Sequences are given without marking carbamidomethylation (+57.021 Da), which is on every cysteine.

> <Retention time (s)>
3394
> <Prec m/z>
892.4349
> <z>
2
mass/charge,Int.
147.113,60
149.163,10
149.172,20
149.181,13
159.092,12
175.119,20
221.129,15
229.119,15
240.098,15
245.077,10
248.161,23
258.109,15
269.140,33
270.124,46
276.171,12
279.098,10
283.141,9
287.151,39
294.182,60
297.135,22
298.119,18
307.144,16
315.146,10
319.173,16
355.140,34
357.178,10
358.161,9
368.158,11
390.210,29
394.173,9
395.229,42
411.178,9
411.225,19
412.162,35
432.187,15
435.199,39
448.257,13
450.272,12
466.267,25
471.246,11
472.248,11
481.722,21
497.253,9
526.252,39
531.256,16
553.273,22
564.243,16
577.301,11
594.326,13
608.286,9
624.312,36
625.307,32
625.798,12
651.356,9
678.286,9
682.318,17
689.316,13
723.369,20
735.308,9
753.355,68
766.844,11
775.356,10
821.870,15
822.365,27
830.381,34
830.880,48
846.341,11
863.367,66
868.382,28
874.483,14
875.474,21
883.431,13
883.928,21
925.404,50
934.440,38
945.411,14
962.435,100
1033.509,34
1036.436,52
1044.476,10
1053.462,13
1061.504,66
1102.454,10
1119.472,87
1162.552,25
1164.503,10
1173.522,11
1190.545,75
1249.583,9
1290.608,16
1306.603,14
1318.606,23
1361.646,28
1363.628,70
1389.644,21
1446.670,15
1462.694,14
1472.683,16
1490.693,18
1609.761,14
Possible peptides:
* RYDENGQVVEQATFK, probability 0.99
Mods: none
Formula: C77H118N22O27
Monoisotopic mass: 1782.8537 Da
Precursor error: +0.9 ppm
Intensity explained: 43%
Bond coverage: 12 of 14
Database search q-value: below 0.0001
Protein match: MORN repeat protein (HMPREF0397_1518, D5RE83)
Location: 221-235
Taxon: Fusobacterium nucleatum
Peak labels: 962.435: b8, 1190.545: b10, 1061.504: b9, 863.367: b7, 147.113: y1, 294.182: y2, 395.229: y3, 435.199: b3, 934.440: a8, 1033.509: a9, 1361.646: a12, 1162.552: a10, 466.267: y4, 1318.606: b11, 481.722: b8 2+, 883.928: precursor-NH3 2+, 1389.644: b12, 723.369: y6, 1490.693: b13, 1290.608: a11, 1472.683: b13-H2O, 564.243: b4, 531.256: b9 2+, 432.187: b7 2+, 945.411: b8-NH3, 1609.761: y14-H2O, 1462.694: a13, 883.431: precursor-H2O 2+, 594.326: y5, 448.257: y4-H2O, 276.171: y2-H2O, 846.341: b7-NH3, 1173.522: b10-NH3, 577.301: y5-NH3, 357.178: int(VEQ), 1044.476: b9-NH3, 735.308: b6, 678.286: b5

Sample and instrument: Species of origin: Fusobacterium nucleatum subsp. nucleatum ATCC 23726. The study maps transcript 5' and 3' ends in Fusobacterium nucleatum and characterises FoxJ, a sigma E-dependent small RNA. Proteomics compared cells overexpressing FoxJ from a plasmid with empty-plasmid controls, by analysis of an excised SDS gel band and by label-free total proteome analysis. The sample: strain: ATCC 23726; material: cells; genome: NZ_CP028109.1. Digestion was done with trypsin. Mass spectrometer: Orbitrap Fusion. Fragmentation method: HCD.